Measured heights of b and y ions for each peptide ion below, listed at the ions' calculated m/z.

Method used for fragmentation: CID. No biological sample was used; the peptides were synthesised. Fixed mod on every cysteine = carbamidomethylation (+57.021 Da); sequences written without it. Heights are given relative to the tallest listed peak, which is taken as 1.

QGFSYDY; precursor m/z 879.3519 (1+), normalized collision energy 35
	698.278 (1.00) = b_6+
	583.251 (0.22) = b_5+
	547.203 (0.21) = y_4+
	333.156 (0.16) = b_3+
	694.272 (0.13) = y_5+
	460.171 (0.11) = y_3+
	420.188 (0.09) = b_4+
	297.108 (0.07) = y_2+
	751.293 (0.03) = y_6+

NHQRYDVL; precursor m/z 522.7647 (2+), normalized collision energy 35
	457.217 (1.00) = b_7++
	407.683 (0.79) = b_6++
	793.420 (0.28) = y_6+
	465.743 (0.24) = y_7++
	252.109 (0.16) = b_2+
	814.359 (0.08) = b_6+
	665.362 (0.07) = y_5+
	913.427 (0.04) = b_7+
	231.170 (0.03) = y_2+
	268.638 (0.02) = b_4++
	380.168 (0.02) = b_3+
	509.261 (0.02) = y_4+
	536.269 (0.02) = b_4+
	699.332 (0.02) = b_5+
	346.197 (0.01) = y_3+

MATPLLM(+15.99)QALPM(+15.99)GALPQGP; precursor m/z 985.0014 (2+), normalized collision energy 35
	883.434 (1.00) = y_9+
	1086.569 (0.74) = b_10+
	1571.799 (0.29) = b_15+
	398.203 (0.23) = y_4+
	996.518 (0.09) = y_10+
	1458.715 (0.08) = b_14+
	511.287 (0.06) = y_5+
	973.485 (0.05) = b_9+
	1342.649 (0.05) = y_13+
	1195.614 (0.04) = y_12+
	774.389 (0.03) = b_7+
	1067.555 (0.03) = y_11+
	627.353 (0.02) = b_6+
	902.447 (0.02) = b_8+
	1330.657 (0.02) = b_12+
	1455.733 (0.02) = y_14+
	786.381 (0.01) = y_8+

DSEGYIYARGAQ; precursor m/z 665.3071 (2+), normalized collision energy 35
	778.421 (1.00) = y_7+
	502.273 (0.64) = y_5+
	1183.538 (0.59) = b_11+
	431.236 (0.41) = y_4+
	552.194 (0.41) = b_5+
	1055.479 (0.32) = b_9+
	828.341 (0.24) = b_7+
	899.378 (0.22) = b_8+
	998.505 (0.21) = y_9+
	592.273 (0.19) = b_11++
	564.278 (0.14) = y_10++
	941.484 (0.14) = y_8+
	607.794 (0.09) = y_11++
	275.135 (0.08) = y_3+
	1112.501 (0.06) = b_10+
	389.130 (0.05) = b_4+
	332.109 (0.04) = b_3+
	556.754 (0.04) = b_10++
	499.756 (0.03) = y_9++
	471.246 (0.02) = y_8++
	528.243 (0.02) = b_9++
	218.114 (0.01) = y_2+
	389.714 (0.01) = y_7++
	1127.548 (0.01) = y_10+

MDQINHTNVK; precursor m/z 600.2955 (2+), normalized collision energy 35
	712.374 (1.00) = y_6+
	477.262 (0.69) = y_8++
	1053.478 (0.49) = b_9+
	534.775 (0.48) = y_9++
	825.458 (0.47) = y_7+
	461.272 (0.44) = y_4+
	375.133 (0.42) = b_3+
	739.319 (0.25) = b_6+
	954.410 (0.19) = b_8+
	360.224 (0.14) = y_3+
	488.217 (0.13) = b_4+
	840.367 (0.12) = b_7+
	953.516 (0.09) = y_8+
	246.181 (0.08) = y_2+
	1068.543 (0.08) = y_9+
	247.075 (0.07) = b_2+
	356.690 (0.06) = y_6++
	527.243 (0.04) = b_9++
	413.233 (0.02) = y_7++

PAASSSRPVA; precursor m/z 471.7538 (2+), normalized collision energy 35
	774.410 (1.00) = y_8+
	427.230 (0.69) = b_9++
	703.373 (0.51) = y_7+
	169.097 (0.39) = b_2+
	616.341 (0.35) = y_6+
	240.134 (0.31) = b_3+
	529.309 (0.20) = y_5+
	845.448 (0.18) = y_9+
	657.331 (0.16) = b_7+
	327.166 (0.14) = b_4+
	414.198 (0.12) = b_5+
	286.176 (0.08) = y_3+
	308.674 (0.08) = y_6++
	377.696 (0.08) = b_8++
	442.277 (0.08) = y_4+
	329.169 (0.04) = b_7++

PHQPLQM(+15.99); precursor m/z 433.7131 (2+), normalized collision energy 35
	701.373 (1.00) = b_6+
	504.249 (0.92) = y_4+
	235.119 (0.82) = b_2+
	363.178 (0.73) = b_3+
	573.314 (0.63) = b_5+
	166.053 (0.56) = y_1+
	294.112 (0.36) = y_2+
	632.307 (0.22) = y_5+
	407.196 (0.17) = y_3+
	351.190 (0.15) = b_6++
	385.187 (0.06) = y_6++
	460.230 (0.03) = b_4+
	287.161 (0.02) = b_5++
	769.366 (0.02) = y_6+
	230.619 (0.01) = b_4++

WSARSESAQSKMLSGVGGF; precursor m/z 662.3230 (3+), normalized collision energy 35
	853.420 (1.00) = b_16++
	910.441 (0.34) = b_18++
	731.859 (0.32) = b_13++
	881.931 (0.20) = b_17++
	775.375 (0.15) = b_14++
	523.251 (0.12) = y_6+
	588.289 (0.10) = b_5+
	280.129 (0.09) = y_3+
	804.363 (0.08) = b_7+
	609.797 (0.07) = b_11++
	634.819 (0.07) = y_13++
	436.219 (0.04) = y_5+
	502.233 (0.03) = b_9++
	636.335 (0.03) = y_7+
	767.376 (0.03) = y_8+
	223.108 (0.02) = y_2+
	545.749 (0.02) = b_10++
	555.784 (0.02) = y_11++
	675.317 (0.02) = b_12++
	717.331 (0.02) = b_6+
	742.856 (0.02) = y_15++
	856.425 (0.02) = y_17++
	875.401 (0.02) = b_8+
	982.503 (0.02) = y_10+
	1003.459 (0.02) = b_9+
	379.198 (0.01) = y_4+
	438.204 (0.01) = b_8++
	895.471 (0.01) = y_9+
	1090.491 (0.01) = b_10+

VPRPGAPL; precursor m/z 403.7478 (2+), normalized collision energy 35
	578.341 (1.00) = b_6+
	229.155 (0.77) = y_2+
	354.214 (0.61) = y_7++
	338.200 (0.32) = b_7++
	707.420 (0.14) = y_7+
	353.230 (0.10) = b_3+
	454.266 (0.10) = y_5+
	610.367 (0.09) = y_6+
	289.674 (0.03) = b_6++
	197.128 (0.02) = b_2+
	300.192 (0.02) = y_3+
	254.156 (0.01) = b_5++
	357.213 (0.01) = y_4+
	507.304 (0.01) = b_5+

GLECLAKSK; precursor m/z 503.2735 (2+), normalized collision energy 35
	706.392 (1.00) = y_6+
	835.434 (0.77) = y_7+
	418.221 (0.71) = y_7++
	433.277 (0.57) = y_4+
	474.763 (0.43) = y_8++
	234.145 (0.37) = y_2+
	644.307 (0.37) = b_6+
	546.361 (0.36) = y_5+
	859.434 (0.32) = b_8+
	171.113 (0.28) = b_2+
	362.240 (0.24) = y_3+
	573.270 (0.21) = b_5+
	460.186 (0.20) = b_4+
	430.221 (0.19) = b_8++
	353.699 (0.14) = y_6++
	300.155 (0.12) = b_3+
	772.402 (0.10) = b_7+
	147.113 (0.06) = y_1+
	386.705 (0.03) = b_7++
	217.142 (0.02) = y_4++

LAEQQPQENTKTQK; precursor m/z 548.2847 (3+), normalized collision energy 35
	729.863 (1.00) = y_12++
	537.283 (0.54) = y_9++
	765.381 (0.41) = y_13++
	665.341 (0.20) = y_11++
	601.312 (0.11) = y_10++
	185.128 (0.07) = b_2+
	570.288 (0.06) = b_5+
	314.171 (0.03) = b_3+
	442.230 (0.03) = b_4+
	360.206 (0.02) = y_6++
	424.727 (0.02) = y_7++
	1073.559 (0.02) = y_9+
	376.219 (0.01) = y_3+

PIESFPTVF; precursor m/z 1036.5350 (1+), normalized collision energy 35
	871.456 (1.00) = b_8+
	463.255 (0.76) = y_4+
	574.287 (0.49) = b_5+
	427.219 (0.26) = b_4+
	340.187 (0.19) = b_3+
	610.324 (0.18) = y_5+
	772.388 (0.11) = b_7+
	671.340 (0.06) = b_6+
	826.398 (0.06) = y_7+
	697.356 (0.04) = y_6+
	939.482 (0.01) = y_8+

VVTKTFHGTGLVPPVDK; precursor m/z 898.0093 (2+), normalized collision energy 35
	1240.705 (1.00) = b_12+
	555.314 (0.82) = y_5+
	824.488 (0.24) = y_8+
	813.462 (0.20) = b_7+
	982.557 (0.11) = y_10+
	798.941 (0.10) = y_15++
	1119.616 (0.10) = y_11+
	1141.636 (0.10) = b_11+
	767.466 (0.09) = y_7+
	654.382 (0.08) = y_6+
	458.261 (0.07) = y_4+
	748.417 (0.07) = y_14++
	848.475 (0.07) = y_16++
	870.483 (0.07) = b_8+
	428.287 (0.06) = b_4+
	1266.684 (0.06) = y_12+
	1367.732 (0.06) = y_13+
	676.403 (0.04) = b_6+
	717.909 (0.04) = b_14++
	971.531 (0.04) = b_9+
	1337.758 (0.04) = b_13+
	1028.552 (0.03) = b_10+
	529.334 (0.02) = b_5+
	560.311 (0.02) = y_11++
	571.322 (0.02) = b_11++
	633.846 (0.02) = y_12++
	684.370 (0.02) = y_13++
	300.192 (0.01) = b_3+
	361.208 (0.01) = y_3+
	463.271 (0.01) = y_9++
	514.780 (0.01) = b_10++
	925.535 (0.01) = y_9+
	1648.906 (0.01) = b_16+